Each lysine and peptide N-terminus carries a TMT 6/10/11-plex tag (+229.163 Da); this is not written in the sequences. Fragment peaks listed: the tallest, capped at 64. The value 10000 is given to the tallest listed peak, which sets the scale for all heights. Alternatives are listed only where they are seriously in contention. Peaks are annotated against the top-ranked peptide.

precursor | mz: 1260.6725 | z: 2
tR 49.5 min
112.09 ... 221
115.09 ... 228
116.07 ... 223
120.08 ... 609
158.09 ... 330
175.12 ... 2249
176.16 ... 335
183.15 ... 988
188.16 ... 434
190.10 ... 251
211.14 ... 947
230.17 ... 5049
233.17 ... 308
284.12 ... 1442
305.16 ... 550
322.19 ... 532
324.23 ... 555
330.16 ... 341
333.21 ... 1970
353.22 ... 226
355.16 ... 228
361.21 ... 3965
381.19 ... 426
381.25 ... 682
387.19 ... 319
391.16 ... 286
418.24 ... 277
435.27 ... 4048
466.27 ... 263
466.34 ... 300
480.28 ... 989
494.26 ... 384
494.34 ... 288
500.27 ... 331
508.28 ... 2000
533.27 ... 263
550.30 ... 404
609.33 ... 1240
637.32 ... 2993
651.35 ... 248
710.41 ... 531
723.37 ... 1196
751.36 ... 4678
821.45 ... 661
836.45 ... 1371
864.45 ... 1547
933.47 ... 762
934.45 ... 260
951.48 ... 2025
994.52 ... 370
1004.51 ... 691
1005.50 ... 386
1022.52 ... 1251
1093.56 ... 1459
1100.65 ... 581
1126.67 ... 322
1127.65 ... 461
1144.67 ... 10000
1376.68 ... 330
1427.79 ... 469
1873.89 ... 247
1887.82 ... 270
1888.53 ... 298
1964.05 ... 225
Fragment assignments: 175.12: y1; 322.19: y2; 435.27: y3; 550.30: y4; 651.35: y5; 821.45: y7; 1144.67: y10; 1427.79: y13; 361.21: b1; 508.28: b2; 637.32: b3; 751.36: b4; 864.45: b5; 951.48: b6; 1022.52: b7; 1093.56: b8; 1376.68: b11; 158.09: y1-NH3; 305.16: y2-NH3; 418.24: y3-NH3; 533.27: y4-NH3; 1126.67: y10-H2O; 1127.65: y10-NH3; 933.47: b6-H2O; 934.45: b6-NH3; 1004.51: b7-H2O; 1005.50: b7-NH3; 333.21: a1; 480.28: a2; 609.33: a3; 723.37: a4; 836.45: a5; 994.52: a7; 183.15: int PI-CO; 211.14: int PI; 284.12: int PAD; 324.23: int PIL; 330.16: int LTD; 355.16: int APAD; 387.19: int GLTD; 391.16: int FEN; 494.26: int PADPI; 494.34: int PILGL; 112.09: imm(R-NH3); 120.08: imm(F); 230.17: intact tag
Candidates: {"MFENISAAPADPILGLTDLFR": "90%"}
PTMs: only the fixed ones
Chemical formula: C112[13C]4H183N26[15N]O33S
Monoisotopic mass: 2519.3297 Da
Precursor error: +0.3 ppm
Explained intensity: 91%
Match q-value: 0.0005
Measured neutral mass: 2519.330 Da
Residues the ladder does not order: P9-D11, P12-L14, G15-L16

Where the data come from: Digestion of the proteins employed trypsin. Peptides were fragmented with HCD.